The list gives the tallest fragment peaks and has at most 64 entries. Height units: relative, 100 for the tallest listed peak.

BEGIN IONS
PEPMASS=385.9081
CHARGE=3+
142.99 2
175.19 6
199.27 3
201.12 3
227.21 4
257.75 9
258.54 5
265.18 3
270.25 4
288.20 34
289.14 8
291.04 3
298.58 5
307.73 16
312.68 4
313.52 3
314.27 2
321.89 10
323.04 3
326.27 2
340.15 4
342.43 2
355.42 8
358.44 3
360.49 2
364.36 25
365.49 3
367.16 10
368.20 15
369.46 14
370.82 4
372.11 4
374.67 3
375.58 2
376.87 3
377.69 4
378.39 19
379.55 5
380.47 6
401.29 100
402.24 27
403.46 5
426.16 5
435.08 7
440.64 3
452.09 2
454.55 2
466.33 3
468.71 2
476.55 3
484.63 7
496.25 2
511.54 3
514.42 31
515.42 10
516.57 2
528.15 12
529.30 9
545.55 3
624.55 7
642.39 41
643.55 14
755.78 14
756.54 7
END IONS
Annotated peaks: {"y1": 175.19, "y2": 288.20, "y3": 401.29, "y4++": 265.18, "y5": 642.39, "y5++": 321.89, "y8++": 514.42, "b5++": 314.27, "b6++": 378.39, "b3-H2O": 368.20, "b6-H2O++": 369.46, "b4++ or y6+++": 257.75, "y3 13C": 402.24, "y5 13C": 643.55}
Candidates:
1) KC[Carbamidomethyl]PKIQILR: probable, 90%
Monoisotopic mass: 1154.6958 Da | Error: +5.8 ppm | Intensity explained: 55% | Backbone bonds with an ion: 6 of 8

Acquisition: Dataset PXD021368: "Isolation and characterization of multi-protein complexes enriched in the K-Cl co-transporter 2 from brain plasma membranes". The sample material stems from Mus musculus. Plasma membrane fraction, Kcc2 antibody or IgG immunoprecipitation on Protein G beads, BN-PAGE or SDS-PAGE, in-gel trypsin digestion, nano C18 reverse-phase LC-MS/MS on LTQ Orbitrap Velos. The sample: material: forebrain plasma membrane. Spectra were acquired on LTQ Orbitrap Velos. Low-resolution MS/MS; allow 0.5 m/z on fragment masses.